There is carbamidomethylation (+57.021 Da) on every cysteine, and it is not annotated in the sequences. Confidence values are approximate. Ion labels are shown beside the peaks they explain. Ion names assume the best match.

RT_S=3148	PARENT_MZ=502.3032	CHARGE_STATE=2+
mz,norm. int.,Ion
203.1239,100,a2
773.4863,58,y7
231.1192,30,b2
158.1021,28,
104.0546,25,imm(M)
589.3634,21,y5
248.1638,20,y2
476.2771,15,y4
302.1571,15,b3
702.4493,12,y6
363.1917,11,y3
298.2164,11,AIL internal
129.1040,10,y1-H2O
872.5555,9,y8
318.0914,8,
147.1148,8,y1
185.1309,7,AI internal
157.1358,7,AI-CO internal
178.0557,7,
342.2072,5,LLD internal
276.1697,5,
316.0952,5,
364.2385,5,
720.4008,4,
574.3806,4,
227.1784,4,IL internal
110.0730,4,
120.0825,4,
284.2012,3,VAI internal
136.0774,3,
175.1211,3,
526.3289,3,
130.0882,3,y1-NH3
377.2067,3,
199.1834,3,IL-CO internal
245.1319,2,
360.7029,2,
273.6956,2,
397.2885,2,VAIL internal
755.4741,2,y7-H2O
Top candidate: MVAILLDTK, 0.99
Mods: none
Molecular formula: C45H82N10O13S
Calculated mass: 1002.5784 Da
Measured neutral mass: 1002.592 Da
Order not shown by the fragments: none

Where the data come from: Recorded for this sample: material: bacterial cells; medium: meat simulation medium; time: exponential growth phase. The protein sample was treated with trypsin for digestion. Run on Q Exactive HF-X, fragmented with HCD.